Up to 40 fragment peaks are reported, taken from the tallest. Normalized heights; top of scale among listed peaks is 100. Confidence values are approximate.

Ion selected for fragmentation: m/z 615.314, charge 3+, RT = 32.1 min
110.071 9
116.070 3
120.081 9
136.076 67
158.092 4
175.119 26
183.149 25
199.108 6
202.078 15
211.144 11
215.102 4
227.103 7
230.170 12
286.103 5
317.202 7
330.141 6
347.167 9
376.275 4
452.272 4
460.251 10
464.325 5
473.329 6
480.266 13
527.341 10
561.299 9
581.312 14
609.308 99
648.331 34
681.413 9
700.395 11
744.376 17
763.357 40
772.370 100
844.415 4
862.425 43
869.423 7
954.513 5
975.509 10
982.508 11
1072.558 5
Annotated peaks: 175.119: y1 | 347.167: y3 | 460.251: y4 | 561.299: y5 | 648.331: y6 | 763.357: y7 | 862.425: y8 | 975.509: y9 | 1072.558: y10 | 317.202: b1 | 480.266: b2 | 609.308: b3 | 772.370: b4 | 869.423: b5 | 982.508: b6 | 158.092: y1-NH3 | 330.141: y3-NH3 | 844.415: y8-H2O | 452.272: a2 | 581.312: a3 | 744.376: a4 | 954.513: a6 | 183.149: int. PI-CO | 211.144: int. PI | 215.102: int. VD | 136.076: immonium Y | 230.170: intact tag
Best candidate: [+229.1629]-SYEYPIVDSTIGDR
How sure: 99%
Mods: a TMT 6/10/11-plex tag on the N-terminus; Elemental formula: C79[13C]4H127N18[15N]O28; Explained intensity: 86%; Bond coverage: 12 of 13; Termini: one end was not made by the enzyme

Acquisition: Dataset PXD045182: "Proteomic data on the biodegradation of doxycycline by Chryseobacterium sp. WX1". The analysed material came from Chryseobacterium sp. P567. Conditions of this sample: strain: WX1; material: cells; time: 24 h; medium: doxycycline degradation medium. Protein cleavage by trypsin. The fragmentation method was HCD, and the measurements were made on Orbitrap Exploris 480.